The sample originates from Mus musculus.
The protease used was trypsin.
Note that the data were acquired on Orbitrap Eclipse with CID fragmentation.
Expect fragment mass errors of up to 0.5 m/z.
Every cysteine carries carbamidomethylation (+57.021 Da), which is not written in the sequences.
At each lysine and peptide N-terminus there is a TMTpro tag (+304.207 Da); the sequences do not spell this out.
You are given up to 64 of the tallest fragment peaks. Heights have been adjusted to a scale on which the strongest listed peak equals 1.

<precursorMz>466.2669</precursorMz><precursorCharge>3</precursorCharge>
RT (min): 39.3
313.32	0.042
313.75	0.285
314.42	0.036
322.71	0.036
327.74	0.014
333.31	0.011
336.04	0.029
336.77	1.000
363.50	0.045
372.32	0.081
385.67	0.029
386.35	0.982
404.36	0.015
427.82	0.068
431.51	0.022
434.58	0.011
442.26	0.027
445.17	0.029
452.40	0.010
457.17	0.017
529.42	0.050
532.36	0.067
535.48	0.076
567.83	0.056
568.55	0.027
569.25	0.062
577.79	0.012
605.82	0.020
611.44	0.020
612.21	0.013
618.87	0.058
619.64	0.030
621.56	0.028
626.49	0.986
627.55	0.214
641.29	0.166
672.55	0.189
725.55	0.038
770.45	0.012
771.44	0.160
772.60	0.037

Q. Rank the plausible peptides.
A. TEHVPSGPLR, probability 0.99

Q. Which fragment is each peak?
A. {"y6++": 313.75, "b3++": 336.77, "y7++": 363.50, "b4++": 386.35, "y4": 442.26, "y5": 529.42, "b2": 535.48, "y6": 626.49, "y6 M+1": 627.55, "b3": 672.55, "y7": 725.55, "b4": 771.44, "b4 M+1": 772.60}